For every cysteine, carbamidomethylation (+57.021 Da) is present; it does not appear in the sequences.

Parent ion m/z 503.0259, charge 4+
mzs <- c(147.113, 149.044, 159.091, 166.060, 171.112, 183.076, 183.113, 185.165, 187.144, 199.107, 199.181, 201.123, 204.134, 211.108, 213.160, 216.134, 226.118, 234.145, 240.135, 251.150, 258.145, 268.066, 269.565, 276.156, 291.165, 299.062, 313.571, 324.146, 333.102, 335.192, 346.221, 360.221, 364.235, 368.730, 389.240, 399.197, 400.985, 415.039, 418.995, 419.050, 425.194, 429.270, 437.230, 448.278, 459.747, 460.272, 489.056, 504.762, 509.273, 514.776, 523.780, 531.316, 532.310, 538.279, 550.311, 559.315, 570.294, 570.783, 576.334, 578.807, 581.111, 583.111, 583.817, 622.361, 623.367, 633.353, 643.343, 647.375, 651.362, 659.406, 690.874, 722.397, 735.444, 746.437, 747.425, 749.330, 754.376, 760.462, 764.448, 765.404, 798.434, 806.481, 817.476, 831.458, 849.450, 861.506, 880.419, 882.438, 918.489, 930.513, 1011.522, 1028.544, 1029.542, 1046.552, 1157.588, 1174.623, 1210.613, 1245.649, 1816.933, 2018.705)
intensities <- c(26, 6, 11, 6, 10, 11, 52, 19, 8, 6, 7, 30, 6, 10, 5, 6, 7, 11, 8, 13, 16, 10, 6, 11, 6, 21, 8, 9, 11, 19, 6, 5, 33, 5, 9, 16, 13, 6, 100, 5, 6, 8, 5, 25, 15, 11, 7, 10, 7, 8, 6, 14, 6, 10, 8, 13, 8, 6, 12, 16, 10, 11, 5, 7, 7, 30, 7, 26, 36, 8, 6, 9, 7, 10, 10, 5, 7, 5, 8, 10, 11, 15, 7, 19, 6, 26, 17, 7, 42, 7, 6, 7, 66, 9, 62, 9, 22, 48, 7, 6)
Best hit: LLHWTIAQQSGDKAALEK
Certainty: secure
Monoisotopic mass: 2008.0742 Da | Error: +0.2 ppm | Explained intensity: 38% | Bonds covered: 14 of 17 | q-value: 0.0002 | Neutral mass: 2008.074 Da | Stretches of unproven order: L1-H3, G11-D12
Peak annotations:
  147.113 y1
  159.091 imm W
  199.181 a2
  258.145 y2-H2O
  276.156 y2
  346.221 b3-H2O
  364.235 b3
  389.240 y3
  425.194 int(HWT)
  437.230 int(LHW)
  459.747 y9²⁺
  460.272 y4
  514.776 y10-H2O²⁺
  523.780 y10²⁺
  531.316 y5
  532.310 b4-H2O
  538.279 int(LHWT)
  550.311 b4
  578.807 y11-H2O²⁺
  623.367 a5
  633.353 b5-H2O
  651.362 b5
  659.406 y6
  746.437 b6-H2O
  764.448 b6
  817.476 b7-H2O
  831.458 y8
  918.489 y9
  1028.544 y10-H2O
  1046.552 y10
  1157.588 y11-NH3
  1174.623 y11
  1245.649 y12

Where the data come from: The sample is from Candida albicans. Sample details: strain: T0; genotype: wild type; material: cells; medium: YPD; time: exponential phase (OD 1.0-1.5). Digested with trypsin. MS used: Q Exactive.